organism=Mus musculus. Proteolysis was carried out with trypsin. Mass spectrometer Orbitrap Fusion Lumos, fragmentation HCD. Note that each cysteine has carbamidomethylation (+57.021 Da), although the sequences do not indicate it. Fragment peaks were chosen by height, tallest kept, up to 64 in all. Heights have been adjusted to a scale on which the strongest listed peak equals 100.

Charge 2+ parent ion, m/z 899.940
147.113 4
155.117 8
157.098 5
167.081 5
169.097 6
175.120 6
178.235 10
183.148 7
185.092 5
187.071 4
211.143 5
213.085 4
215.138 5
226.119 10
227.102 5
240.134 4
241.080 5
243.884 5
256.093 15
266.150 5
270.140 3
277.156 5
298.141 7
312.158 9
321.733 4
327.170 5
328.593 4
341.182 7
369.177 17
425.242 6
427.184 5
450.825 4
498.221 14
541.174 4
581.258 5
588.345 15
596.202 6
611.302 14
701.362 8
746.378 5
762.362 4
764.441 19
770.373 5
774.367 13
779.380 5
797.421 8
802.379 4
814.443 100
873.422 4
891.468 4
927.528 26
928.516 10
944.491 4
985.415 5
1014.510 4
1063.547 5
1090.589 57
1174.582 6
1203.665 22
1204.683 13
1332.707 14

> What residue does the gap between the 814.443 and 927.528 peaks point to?
The distance between the peaks is 113.085, which fits the residue mass of leucine or isoleucine (L/I), 113.084.

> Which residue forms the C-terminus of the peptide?
Leucine or isoleucine, i.e. L/I.

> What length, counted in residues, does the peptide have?
The peptide has 15 residues.

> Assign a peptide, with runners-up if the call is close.
ADS[Phospho]IEIYIPEAQTRL
Estimated confidence: very high

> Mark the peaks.
183.148 int(IP-CO) | 187.071 b2 | 211.143 int(IP) | 227.102 int(PE) | 256.093 b3-H3PO4 | 277.156 int(IY) | 298.141 int(PEA) | 369.177 b4-H3PO4 | 498.221 b5-H3PO4 | 588.345 y5 | 596.202 b5 | 611.302 b6-H3PO4 | 774.367 b7-H3PO4 | 797.421 y7-NH3 | 814.443 y7 | 927.528 y8 | 985.415 b8 | 1090.589 y9 | 1203.665 y10 | 1332.707 y11

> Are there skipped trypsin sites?
Missed cleavage count: 1; located after R14.

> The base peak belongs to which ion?
At m/z 814.443: y7, corresponding to the last 7 residues (PEAQTRL), charge 1+.

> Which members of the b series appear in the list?
b2, b5 and b8.